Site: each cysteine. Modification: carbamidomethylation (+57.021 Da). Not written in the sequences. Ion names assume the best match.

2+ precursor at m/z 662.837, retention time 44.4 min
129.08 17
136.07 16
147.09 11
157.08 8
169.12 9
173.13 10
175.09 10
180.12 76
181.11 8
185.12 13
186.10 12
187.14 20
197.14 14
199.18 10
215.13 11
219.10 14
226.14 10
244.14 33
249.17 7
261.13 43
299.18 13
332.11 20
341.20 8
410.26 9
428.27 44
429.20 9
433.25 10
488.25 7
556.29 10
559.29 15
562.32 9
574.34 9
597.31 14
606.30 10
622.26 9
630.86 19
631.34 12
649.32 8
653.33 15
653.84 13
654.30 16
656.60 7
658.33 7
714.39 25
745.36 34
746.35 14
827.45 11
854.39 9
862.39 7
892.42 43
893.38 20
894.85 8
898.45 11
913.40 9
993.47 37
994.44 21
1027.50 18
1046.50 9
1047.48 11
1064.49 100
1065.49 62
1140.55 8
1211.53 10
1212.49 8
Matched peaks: 129.08 is y1-H2O, 147.09 is y1, 226.14 is y2-H2O, 244.14 is y2, 332.11 is b3, 428.27 is y4, 429.20 is y4 13C, 433.25 is b4, 488.25 is y9-H2O^2+, 559.29 is y5, 562.32 is b5-H2O, 606.30 is y11^2+, 649.32 is b6-H2O, 653.84 is precursor-H2O^2+, 658.33 is y6, 745.36 is y7, 746.35 is y7 13C, 892.42 is y8, 893.38 is y8 13C, 993.47 is y9, 1211.53 is y11, 1212.49 is y11 13C
Peptide: IMSTFSVMPSPK
Conf.: firm, 99%
Chemical formula: C59H97N13O17S2 | Intensity explained: 35% | Cleavages seen: 9 of 11 | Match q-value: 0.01 | Order taken from the database: M2-S3, P9-S10

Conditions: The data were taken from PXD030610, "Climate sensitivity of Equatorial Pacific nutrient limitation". The sample: organism: marine plankton community; material: filtered near-surface seawater particles. Digestion was done with trypsin. MS/MS on Orbitrap Fusion, fragmentation by HCD. Fragment m/z values are accurate only to about 0.5.